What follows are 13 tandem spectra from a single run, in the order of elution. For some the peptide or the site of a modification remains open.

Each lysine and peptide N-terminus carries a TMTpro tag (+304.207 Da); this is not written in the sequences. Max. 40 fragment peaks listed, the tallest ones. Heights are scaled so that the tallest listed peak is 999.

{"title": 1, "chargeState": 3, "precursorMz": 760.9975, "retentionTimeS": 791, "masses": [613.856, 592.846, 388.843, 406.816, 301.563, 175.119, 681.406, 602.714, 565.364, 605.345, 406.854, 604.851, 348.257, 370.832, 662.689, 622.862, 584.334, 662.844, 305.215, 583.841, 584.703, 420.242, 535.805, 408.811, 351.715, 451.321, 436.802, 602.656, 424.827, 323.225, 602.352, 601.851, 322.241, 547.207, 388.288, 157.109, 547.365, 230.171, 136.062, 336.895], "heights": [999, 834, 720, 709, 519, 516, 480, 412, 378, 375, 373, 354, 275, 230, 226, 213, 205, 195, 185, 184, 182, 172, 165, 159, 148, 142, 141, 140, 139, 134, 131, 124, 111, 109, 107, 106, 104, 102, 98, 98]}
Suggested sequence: DEDS[Phospho]DDESQSSHGGK (prob. 45%); alternatively DEDSDDESQS[Phospho]SHGGK (prob. 20%); alternatively DEDSDDESQSS[Phospho]HGGK (prob. 15%); alternatively DEDSDDES[Phospho]QSSHGGK (prob. 5%)
These differ only in where the modification sits.
From protein: E3 UFM1-protein ligase 1 (Ufl1, Q8CCJ3); Protein positions: 455-469
Assignments under the best match:
mz,ion
565.364,y3
305.215,intact tag
420.242,b1
351.715,y4++
451.321,y1

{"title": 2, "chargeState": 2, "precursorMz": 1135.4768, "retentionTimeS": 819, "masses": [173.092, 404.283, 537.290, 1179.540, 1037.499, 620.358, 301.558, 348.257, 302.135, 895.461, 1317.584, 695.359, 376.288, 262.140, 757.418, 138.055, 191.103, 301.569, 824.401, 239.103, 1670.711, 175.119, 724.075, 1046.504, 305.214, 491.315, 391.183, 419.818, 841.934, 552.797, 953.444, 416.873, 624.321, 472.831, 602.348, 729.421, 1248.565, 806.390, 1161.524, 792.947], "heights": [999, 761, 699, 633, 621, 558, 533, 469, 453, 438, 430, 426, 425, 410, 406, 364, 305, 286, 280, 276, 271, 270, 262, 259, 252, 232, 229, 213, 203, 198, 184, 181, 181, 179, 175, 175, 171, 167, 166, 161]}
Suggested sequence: VSEHS[Phospho]S[Phospho]PEEEASPHQR (prob. 99%)
Calculated monoisotopic mass: 2268.9374 Da; Mass error: +0.7 ppm; Intensity explained: 44%; Cleavages seen: 11 of 15; From protein: Protein phosphatase 1 regulatory subunit 1B (Ppp1r1b, Q60829); Protein positions: 41-56
Assignments:
mz,ion
404.283,b1
537.290,y4
1179.540,y10
620.358,b3
695.359,y6
376.288,a1
757.418,b4
824.401,y7
175.119,y1
305.214,intact tag
491.315,b2
953.444,y8
624.321,y5
602.348,b3-H2O
729.421,a4
1248.565,y11-H3PO4
806.390,y7-H2O
1161.524,y10-H2O

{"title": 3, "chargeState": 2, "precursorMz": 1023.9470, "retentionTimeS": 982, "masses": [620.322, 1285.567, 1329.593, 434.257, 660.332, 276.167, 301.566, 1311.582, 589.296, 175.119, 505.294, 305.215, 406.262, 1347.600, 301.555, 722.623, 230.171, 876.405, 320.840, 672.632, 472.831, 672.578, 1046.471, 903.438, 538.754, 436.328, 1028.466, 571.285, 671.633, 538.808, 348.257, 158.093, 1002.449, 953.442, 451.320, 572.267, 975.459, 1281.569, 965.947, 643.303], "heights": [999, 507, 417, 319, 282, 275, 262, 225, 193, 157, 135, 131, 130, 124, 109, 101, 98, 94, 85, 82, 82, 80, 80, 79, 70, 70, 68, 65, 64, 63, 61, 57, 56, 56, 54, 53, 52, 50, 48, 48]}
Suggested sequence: EADPGETS[Phospho]SEAPSETR (prob. 60%); alternatively EADPGET[Phospho]SSEAPSETR (prob. 35%)
These differ only in where the modification sits.
Assignments under the best match:
mz,ion
620.322,b3
1329.593,y13-H3PO4
434.257,b1
660.332,y6
276.167,y2
589.296,y5
175.119,y1
505.294,b2
305.215,intact tag
406.262,a1
876.405,y8
1046.471,y10-H3PO4
903.438,b6
571.285,y5-H2O
158.093,y1-NH3
572.267,y5-NH3
643.303,y6-NH3

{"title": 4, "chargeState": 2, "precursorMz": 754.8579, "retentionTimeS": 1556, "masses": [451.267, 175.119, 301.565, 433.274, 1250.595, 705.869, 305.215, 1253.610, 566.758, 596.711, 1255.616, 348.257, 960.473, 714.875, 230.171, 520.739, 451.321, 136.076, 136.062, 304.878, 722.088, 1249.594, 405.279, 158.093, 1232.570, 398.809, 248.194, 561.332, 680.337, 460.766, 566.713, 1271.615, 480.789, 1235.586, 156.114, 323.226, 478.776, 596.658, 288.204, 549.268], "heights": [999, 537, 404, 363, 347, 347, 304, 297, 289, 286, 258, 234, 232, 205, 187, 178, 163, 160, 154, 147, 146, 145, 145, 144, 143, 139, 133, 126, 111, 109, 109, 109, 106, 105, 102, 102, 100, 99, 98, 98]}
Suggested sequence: QQS[Phospho]TNDYIR (prob. 55%); alternatively QQST[Phospho]NDYIR (prob. 40%)
These differ only in where the modification sits.
From protein: CKLF-like MARVEL transmembrane domain-containing protein 4 (Cmtm4, Q8CJ61); Protein positions: 181-189
Assignments under the best match:
mz,ion
451.267,y3
175.119,y1
433.274,b1
705.869,prec-H3PO4++
305.215,intact tag
960.473,b6-H3PO4
136.076,immonium Y
405.279,a1
158.093,y1-NH3
561.332,b2
680.337,y5
288.204,y2
549.268,y4-NH3

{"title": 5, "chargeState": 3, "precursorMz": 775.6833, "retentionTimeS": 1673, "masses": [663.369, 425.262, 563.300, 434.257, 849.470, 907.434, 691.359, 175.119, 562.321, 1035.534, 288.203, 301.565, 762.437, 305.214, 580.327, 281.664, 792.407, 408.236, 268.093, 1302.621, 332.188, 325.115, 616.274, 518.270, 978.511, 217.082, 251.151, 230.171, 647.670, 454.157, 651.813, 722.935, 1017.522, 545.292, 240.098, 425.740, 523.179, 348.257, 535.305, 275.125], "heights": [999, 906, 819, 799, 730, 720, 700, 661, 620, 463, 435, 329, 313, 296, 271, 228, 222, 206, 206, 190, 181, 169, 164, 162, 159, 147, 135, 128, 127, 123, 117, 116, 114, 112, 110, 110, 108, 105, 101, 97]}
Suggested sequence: EEQTDTS[Phospho]DGESVTHHIR (prob. 50%); alternatively EEQTDT[Phospho]SDGESVTHHIR (prob. 45%)
These differ only in where the modification sits.
From protein: Guanine nucleotide-binding protein-like 1 (Gnl1, P36916); Protein positions: 45-61
Assignments under the best match:
mz,ion
663.369,y5
425.262,y3
563.300,b2
434.257,b1
849.470,y7
907.434,b5
691.359,b3
175.119,y1
562.321,y4
1035.534,y9
288.203,y2
762.437,y6
305.214,intact tag
281.664,y4++
792.407,b4
408.236,y3-NH3
332.188,y5++
518.270,y9++
978.511,y8
217.082,int TD
251.151,int HI
1017.522,y9-H2O
545.292,b2-H2O
535.305,a2
275.125,int HH

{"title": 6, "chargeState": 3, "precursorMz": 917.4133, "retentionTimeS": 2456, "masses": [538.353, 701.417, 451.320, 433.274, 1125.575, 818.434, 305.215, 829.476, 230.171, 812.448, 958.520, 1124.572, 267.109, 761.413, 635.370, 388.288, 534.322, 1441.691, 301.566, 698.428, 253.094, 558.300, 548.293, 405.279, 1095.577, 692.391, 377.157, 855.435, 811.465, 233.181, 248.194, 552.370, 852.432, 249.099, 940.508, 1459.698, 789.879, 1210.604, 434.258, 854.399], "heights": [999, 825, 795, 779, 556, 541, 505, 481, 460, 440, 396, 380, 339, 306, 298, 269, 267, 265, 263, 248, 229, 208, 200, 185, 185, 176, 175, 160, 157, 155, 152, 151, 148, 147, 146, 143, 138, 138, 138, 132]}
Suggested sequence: QTTGS[Phospho]GSS[Phospho]QELDHEQYSK (prob. 45%); alternatively QTTGS[Phospho]GS[Phospho]SQELDHEQYSK (prob. 30%); alternatively QTTGSGS[Phospho]S[Phospho]QELDHEQYSK (prob. 20%)
These differ only in where the modification sits.
From protein: Regulating synaptic membrane exocytosis protein 1 (Rims1, Q99NE5); Protein positions: 1075-1092
Assignments under the best match:
mz,ion
538.353,y2
701.417,y3
451.320,y1
433.274,b1
818.434,b6-H3PO4
305.215,intact tag
829.476,y4
812.448,y4-NH3
958.520,y5
267.109,int HE
761.413,b5-H3PO4
635.370,b3
534.322,b2
253.094,int DH
548.293,y6++
405.279,a1
1095.577,y6
692.391,b4
811.465,y4-H2O
249.099,int HE-H2O
940.508,y5-H2O
1210.604,y7

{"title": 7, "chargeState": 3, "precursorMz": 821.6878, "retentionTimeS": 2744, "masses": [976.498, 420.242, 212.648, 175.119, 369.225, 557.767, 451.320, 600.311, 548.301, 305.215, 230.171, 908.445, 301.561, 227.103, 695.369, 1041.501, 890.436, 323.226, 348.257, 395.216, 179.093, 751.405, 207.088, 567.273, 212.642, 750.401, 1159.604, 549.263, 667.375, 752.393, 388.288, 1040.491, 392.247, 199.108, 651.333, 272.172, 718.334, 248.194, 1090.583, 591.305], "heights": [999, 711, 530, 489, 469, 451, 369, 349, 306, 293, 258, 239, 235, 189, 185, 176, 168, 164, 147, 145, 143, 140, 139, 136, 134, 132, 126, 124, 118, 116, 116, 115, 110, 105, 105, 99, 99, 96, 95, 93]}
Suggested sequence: DQFGS[Phospho]SHS[Phospho]LPEVQQHM[Oxidation]R (prob. 50%); alternatively DQFGSS[Phospho]HS[Phospho]LPEVQQHM[Oxidation]R (prob. 40%)
These differ only in where the modification sits.
From protein: Protein piccolo (Pclo, Q9QYX7); Protein positions: 4318-4334
Assignments under the best match:
mz,ion
976.498,y8-CH4SO
420.242,b1
175.119,y1
548.301,b2
305.215,intact tag
908.445,b6-H3PO4
695.369,b3
395.216,y3-CH4SO
750.401,y6-CH4SO
667.375,a3
752.393,b4
1040.491,y8
392.247,a1
651.333,y5-CH4SO

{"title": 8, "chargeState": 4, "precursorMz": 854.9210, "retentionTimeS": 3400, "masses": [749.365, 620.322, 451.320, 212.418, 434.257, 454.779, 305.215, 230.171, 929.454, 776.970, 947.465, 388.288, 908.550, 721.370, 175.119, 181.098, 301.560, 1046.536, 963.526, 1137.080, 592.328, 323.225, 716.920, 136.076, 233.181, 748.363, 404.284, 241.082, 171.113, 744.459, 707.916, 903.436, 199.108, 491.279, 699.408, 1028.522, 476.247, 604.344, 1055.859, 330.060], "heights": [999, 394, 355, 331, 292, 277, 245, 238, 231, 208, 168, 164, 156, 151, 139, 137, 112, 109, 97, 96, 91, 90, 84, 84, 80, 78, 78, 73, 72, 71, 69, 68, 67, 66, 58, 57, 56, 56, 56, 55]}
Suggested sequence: EGEEPTVYS[Phospho]DDEEPKDETARK (prob. 95%)
Calculated monoisotopic mass: 3415.6490 Da; Mass error: +1.7 ppm; Intensity explained: 70%; Cleavages seen: 11 of 20; From protein: Membrane-associated progesterone receptor component 1 (Pgrmc1, O55022); Protein positions: 173-193
Assignments:
mz,ion
749.365,b4
620.322,b3
451.320,y1
434.257,b1
454.779,y5++
305.215,intact tag
929.454,b6-H2O
776.970,y8++
947.465,b6
908.550,y5
721.370,a4
181.098,int PT-H2O
1046.536,b7
963.526,y11++
1137.080,y14-H3PO4++
592.328,a3
136.076,immonium Y
171.113,int PT-CO
199.108,int PT
491.279,b2
1028.522,b7-H2O
604.344,y10+++

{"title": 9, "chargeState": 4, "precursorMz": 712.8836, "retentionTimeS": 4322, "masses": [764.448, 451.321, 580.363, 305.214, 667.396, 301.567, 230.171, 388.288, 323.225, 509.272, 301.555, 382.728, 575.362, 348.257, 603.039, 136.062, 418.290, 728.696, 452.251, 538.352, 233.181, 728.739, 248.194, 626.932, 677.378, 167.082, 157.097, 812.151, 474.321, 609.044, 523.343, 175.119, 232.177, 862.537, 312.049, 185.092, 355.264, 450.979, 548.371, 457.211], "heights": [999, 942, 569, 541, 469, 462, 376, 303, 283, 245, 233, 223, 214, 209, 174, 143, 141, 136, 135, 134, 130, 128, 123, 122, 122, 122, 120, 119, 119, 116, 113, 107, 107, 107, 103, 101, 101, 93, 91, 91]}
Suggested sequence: KKT[Phospho]VS[Phospho]FSSM[Oxidation]PSEK (prob. 35%); alternatively KKT[Phospho]VSFS[Phospho]SM[Oxidation]PSEK (prob. 25%); alternatively KKT[Phospho]VSFSS[Phospho]M[Oxidation]PSEK (prob. 15%); alternatively KKTVS[Phospho]FS[Phospho]SM[Oxidation]PSEK (prob. 5%)
These differ only in where the modification sits.
Assignments under the best match:
mz,ion
764.448,y4
451.321,y1
580.363,y2
305.214,intact tag
667.396,y3
382.728,y4++
626.932,b3-H3PO4++

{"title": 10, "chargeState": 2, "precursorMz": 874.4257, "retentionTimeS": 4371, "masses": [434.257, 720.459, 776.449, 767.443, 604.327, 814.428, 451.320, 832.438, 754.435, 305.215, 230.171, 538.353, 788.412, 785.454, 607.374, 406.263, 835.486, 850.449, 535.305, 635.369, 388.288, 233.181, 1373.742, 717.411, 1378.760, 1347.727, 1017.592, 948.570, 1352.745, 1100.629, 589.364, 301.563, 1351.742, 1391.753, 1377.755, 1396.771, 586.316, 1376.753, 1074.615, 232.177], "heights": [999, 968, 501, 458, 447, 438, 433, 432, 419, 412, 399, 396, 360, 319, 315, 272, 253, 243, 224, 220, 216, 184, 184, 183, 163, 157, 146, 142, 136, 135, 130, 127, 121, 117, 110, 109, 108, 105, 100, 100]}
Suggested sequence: ETS[Phospho]LDIS[Phospho]SK (prob. 98%)
Calculated monoisotopic mass: 1746.8339 Da; Mass error: +1.7 ppm; Intensity explained: 49%; Cleavages seen: 4 of 8; From protein: Microtubule-associated protein 1A (Map1a, Q9QYR6); Protein positions: 1194-1202
Assignments:
mz,ion
434.257,b1
720.459,y4-H3PO4
604.327,b3-H3PO4
451.320,y1
832.438,b5-H3PO4
305.215,intact tag
538.353,y2
607.374,y3-H3PO4
406.263,a1
835.486,y5-H3PO4
535.305,b2
717.411,b4-H3PO4
948.570,y6-H3PO4

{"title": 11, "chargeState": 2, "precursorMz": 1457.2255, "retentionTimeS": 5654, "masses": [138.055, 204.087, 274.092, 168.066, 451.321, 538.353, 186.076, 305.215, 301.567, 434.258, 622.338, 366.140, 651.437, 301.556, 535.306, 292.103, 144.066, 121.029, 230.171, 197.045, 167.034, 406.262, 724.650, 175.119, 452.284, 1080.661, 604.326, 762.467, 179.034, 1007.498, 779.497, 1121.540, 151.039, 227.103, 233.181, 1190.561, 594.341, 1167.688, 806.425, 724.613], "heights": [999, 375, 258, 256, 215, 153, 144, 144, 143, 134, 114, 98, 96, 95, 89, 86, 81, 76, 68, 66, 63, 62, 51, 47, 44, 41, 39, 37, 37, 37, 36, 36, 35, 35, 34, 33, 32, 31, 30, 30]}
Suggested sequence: ETSPSSNNS[Phospho]SEELSSTLQLSK (prob. 50%); alternatively ETSPSSNNSS[Phospho]EELSSTLQLSK (prob. 30%); alternatively ETSPSSNNSSEELS[Phospho]STLQLSK (prob. 5%)
These differ only in where the modification sits.
From protein: N-terminal EF-hand calcium-binding protein 1 (Necab1, Q8BG18); Protein positions: 6-26
Assignments under the best match:
mz,ion
451.321,y1
538.353,y2
305.215,intact tag
434.258,b1
622.338,b3
651.437,y3
535.306,b2
406.262,a1
1080.661,y7
604.326,b3-H2O
762.467,y4-NH3
1007.498,b7
779.497,y4
1121.540,b8
1190.561,b9-H3PO4
594.341,a3
1167.688,y8
806.425,b5

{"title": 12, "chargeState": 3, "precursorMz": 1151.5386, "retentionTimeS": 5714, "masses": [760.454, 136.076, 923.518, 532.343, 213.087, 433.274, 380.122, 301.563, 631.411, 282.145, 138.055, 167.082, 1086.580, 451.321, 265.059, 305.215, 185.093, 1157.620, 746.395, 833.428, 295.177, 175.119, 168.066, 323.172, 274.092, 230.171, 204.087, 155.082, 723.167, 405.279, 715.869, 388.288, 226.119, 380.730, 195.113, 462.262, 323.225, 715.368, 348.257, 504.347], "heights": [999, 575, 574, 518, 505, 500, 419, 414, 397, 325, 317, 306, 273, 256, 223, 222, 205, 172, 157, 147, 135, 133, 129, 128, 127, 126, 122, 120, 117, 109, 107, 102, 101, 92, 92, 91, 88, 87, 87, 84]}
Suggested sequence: QVVEYYASQGIS[Phospho]PGAPRPSTPAM[Oxidation]TPSPS[Phospho]P (prob. 20%); alternatively QVVEYYASQGISPGAPRPSTPAM[Oxidation]T[Phospho]PSPS[Phospho]P (prob. 15%); alternatively QVVEYYASQGISPGAPRPST[Phospho]PAM[Oxidation]TPSPS[Phospho]P (prob. 15%); alternatively QVVEYYASQGISPGAPRPSTPAM[Oxidation]TPS[Phospho]PS[Phospho]P (prob. 10%)
These differ only in where the modification sits.
Assignments under the best match:
mz,ion
760.454,b4
136.076,immonium Y
923.518,b5
532.343,b2
433.274,b1
380.122,y3
631.411,b3
282.145,y3-H3PO4
1086.580,b6
265.059,y2-H2O
305.215,intact tag
185.093,y2-H3PO4
1157.620,b7
323.172,int PGAP
155.082,int PG
405.279,a1
226.119,int PGA
504.347,a2

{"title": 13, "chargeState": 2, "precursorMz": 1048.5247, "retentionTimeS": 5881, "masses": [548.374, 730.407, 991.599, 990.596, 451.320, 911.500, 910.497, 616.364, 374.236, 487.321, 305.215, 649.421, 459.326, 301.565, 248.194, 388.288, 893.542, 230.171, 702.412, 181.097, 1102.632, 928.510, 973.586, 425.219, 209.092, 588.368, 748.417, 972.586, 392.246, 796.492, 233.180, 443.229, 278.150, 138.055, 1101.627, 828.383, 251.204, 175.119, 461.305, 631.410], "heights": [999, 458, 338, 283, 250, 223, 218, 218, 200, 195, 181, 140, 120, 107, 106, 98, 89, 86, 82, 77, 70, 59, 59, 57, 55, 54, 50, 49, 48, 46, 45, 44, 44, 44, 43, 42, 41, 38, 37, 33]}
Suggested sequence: S[Phospho]LENPT[Phospho]PPFTPK (prob. 99%)
Calculated monoisotopic mass: 2095.0289 Da; Mass error: +2.8 ppm; Intensity explained: 63%; Cleavages seen: 7 of 11; From protein: Rho guanine nucleotide exchange factor 11 (Arhgef11, Q68FM7); Protein positions: 693-704
Assignments:
mz,ion
548.374,y2
730.407,b4-H3PO4
991.599,y6 M+1
990.596,y6
451.320,y1
616.364,b3-H3PO4
487.321,b2-H3PO4
305.215,intact tag
649.421,y3
893.542,y5
973.586,y6-H2O M+1
972.586,y6-H2O
796.492,y4
443.229,int PPFT
828.383,b4
631.410,y3-H2O

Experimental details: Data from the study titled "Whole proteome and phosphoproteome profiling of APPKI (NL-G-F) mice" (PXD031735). Organism(s): Mus musculus. Brain proteome and phosphoproteome of APP knock-in (NL-G-F) mice were profiled with TMT labelling and compared with wild type controls to understand molecular changes in amyloid pathology. Recorded for this sample: material: brain. Digestion was done with trypsin. Fragmentation by HCD; spectra measured on Q Exactive HF.